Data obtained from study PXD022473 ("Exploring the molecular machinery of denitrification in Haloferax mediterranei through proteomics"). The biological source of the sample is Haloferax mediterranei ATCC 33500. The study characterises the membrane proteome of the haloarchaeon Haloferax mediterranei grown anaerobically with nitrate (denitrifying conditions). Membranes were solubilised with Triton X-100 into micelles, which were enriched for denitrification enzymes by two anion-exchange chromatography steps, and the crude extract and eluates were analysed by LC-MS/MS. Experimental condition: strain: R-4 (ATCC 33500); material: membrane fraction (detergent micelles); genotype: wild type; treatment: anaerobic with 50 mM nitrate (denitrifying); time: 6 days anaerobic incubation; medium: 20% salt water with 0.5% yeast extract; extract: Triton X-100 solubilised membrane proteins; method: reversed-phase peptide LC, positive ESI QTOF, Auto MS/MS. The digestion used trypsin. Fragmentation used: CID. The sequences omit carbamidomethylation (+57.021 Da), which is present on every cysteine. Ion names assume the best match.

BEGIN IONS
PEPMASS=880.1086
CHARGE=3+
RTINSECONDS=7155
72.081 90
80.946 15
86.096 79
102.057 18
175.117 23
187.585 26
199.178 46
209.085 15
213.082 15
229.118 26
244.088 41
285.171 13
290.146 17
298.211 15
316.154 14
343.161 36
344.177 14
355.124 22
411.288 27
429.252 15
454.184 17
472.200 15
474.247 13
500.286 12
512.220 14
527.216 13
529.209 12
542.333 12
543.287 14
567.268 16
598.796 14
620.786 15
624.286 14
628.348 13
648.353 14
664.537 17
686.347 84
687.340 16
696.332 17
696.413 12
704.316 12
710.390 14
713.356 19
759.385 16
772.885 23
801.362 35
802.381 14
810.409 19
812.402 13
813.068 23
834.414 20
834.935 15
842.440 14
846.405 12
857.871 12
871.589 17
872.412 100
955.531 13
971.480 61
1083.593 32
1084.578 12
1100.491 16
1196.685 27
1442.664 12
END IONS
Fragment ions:
- 175.117: y1
- 290.146: y2
- 686.347: y6
- 801.362: y7
- 872.412: y8
- 971.480: y9
- 1442.664: y13
- 298.211: b3
- 542.333: b5
- 955.531: b9
- 1083.593: b11
- 1196.685: b12
- 710.390: b7-NH3
- 199.178: a2
- 229.118: int. EV
- 343.161: int. NEV
- 429.252: int. LALM
- 472.200: int. VENE
- 72.081: imm V
- 86.096: imm L/I
ID: LLALMANEVAGLVENEVADPDAIDR (0.90)
Elemental formula: C113H188N30O40S; Calculated monoisotopic mass: 2637.3320 Da; Explained intensity: 51%; Bonds covered: 11 of 24; Source protein: enoyl-CoA hydratase (fadB, I3R8E2); Protein's organism: Haloferax mediterranei; Order taken from the database: L1-A3, L4-M5, A6-V9, A10-G11, V13-E16, P20-I23